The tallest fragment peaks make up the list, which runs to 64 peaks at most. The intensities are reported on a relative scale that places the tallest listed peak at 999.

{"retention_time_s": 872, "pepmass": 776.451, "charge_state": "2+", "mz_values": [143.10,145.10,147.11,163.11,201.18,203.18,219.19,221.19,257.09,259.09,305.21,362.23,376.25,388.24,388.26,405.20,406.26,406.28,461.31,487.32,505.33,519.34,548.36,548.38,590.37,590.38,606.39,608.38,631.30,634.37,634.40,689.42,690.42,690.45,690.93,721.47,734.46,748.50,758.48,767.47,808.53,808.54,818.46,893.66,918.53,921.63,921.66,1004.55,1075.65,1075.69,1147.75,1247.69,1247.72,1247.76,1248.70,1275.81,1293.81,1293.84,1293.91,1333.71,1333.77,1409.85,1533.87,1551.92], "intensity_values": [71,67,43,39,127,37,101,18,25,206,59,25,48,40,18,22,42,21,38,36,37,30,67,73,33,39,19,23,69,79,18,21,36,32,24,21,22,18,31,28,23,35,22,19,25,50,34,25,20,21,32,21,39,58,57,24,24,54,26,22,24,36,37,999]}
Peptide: [+304.2054]-TVEPSWPK[+304.2054]
Conf.: strong, 90%
Theoretical neutral mass: 1550.8918 Da
Share of listed intensity explained: 12%
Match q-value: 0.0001
Interpreted peaks: {"b3": 634.37, "y2": 548.38, "cleaved tag": 305.21, "b1": 406.26, "b2": 505.33, "b2-H2O": 487.32, "y5": 918.53, "b6": 1004.55, "b5": 818.46, "y3": 734.46, "a3": 606.39}

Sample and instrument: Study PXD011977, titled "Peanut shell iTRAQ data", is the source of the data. Sample: Arachis hypogaea. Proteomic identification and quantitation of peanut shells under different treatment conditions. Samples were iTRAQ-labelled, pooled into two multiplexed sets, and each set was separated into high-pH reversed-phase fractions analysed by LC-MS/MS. The sample: run type: fraction series; material: shell; extract: high-pH reversed-phase peptide fraction; itraq channels: mixed treatment conditions. The protein sample was treated with trypsin for digestion. Acquired on TripleTOF 5600.